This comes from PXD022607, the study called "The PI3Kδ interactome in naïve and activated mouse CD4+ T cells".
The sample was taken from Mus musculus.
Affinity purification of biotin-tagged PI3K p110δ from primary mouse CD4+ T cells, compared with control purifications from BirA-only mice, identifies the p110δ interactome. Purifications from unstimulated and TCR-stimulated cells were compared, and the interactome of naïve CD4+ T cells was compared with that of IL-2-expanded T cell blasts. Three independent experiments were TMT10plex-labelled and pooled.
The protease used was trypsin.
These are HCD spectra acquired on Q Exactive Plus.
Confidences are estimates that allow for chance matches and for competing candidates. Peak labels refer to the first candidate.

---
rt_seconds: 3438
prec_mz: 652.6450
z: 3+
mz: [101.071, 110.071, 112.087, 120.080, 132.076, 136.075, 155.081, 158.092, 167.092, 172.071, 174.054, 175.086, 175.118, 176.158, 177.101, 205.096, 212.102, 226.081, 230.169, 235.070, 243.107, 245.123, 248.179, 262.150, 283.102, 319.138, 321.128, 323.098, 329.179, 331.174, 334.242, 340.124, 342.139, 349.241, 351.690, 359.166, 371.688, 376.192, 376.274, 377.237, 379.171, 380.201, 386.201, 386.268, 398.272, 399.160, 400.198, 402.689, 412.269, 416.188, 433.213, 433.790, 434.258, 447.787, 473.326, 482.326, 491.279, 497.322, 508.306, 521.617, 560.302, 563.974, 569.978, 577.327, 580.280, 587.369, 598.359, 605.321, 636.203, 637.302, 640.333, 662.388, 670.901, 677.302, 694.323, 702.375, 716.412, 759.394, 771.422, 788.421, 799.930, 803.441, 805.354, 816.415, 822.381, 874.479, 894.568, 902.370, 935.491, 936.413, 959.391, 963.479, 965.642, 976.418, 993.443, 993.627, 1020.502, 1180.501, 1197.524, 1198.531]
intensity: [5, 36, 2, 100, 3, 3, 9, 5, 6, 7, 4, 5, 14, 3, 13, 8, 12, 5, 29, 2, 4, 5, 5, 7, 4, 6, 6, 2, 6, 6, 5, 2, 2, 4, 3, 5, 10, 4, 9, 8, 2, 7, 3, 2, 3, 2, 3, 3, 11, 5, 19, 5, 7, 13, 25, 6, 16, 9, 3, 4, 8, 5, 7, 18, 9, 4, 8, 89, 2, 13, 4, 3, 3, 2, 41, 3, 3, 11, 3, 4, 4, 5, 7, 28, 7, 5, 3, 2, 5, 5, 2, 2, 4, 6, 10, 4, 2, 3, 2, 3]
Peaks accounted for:
* 175.118 = y1 +R
* 262.150 = y2 +S
* 376.192 = y3 +N
* 433.213 = y4 +G
* 580.280 = y5 +F
* 637.302 = y6 +G
* 694.323 = y7 +G
* 822.381 = y8 +Q
* 993.443 = y10 +GN
* 1197.524 = y12 +GF
* 377.237 = b1 +(tmt)-F
* 434.258 = b2 +G
* 491.279 = b3 +G
* 605.321 = b4 +N
* 702.375 = b5 +P
* 759.394 = b6 +G
* 816.415 = b7 +G
* 963.479 = b8 +F
* 1020.502 = b9 +G
* 158.092 = y1-NH3
* 245.123 = y2-NH3
* 359.166 = y3-NH3
* 416.188 = y4-NH3
* 677.302 = y7-NH3
* 805.354 = y8-NH3
* 402.689 = y8-H2O²⁺
* 976.418 = y10-NH3
* 1180.501 = y12-NH3
* 349.241 = a1
* 577.327 = a4
* 788.421 = a7
* 935.491 = a8
* 155.081 = internal PG
* 172.071 = internal GN
* 177.101 = internal GF-CO
* 205.096 = internal GF
* 212.102 = internal NP
* 243.107 = internal NQ
* 319.138 = internal FGN
* 101.071 = imm. Q
* 112.087 = imm. R-NH3
* 120.080 = imm. F
* 230.169 = whole tag
* 1198.531 = y12 iso1
Peptide: (tmt)-FGGNPGGFGNQGGFGNSR (99%)
Monoisotopic mass: 1954.9237 Da
Precursor error: -5.4 ppm
Matched intensity: 64%
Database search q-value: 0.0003
Source protein: TAR DNA-binding protein 43 (Tardbp, Q921F2)
Organism: Mus musculus
Observed mass: 1954.913 Da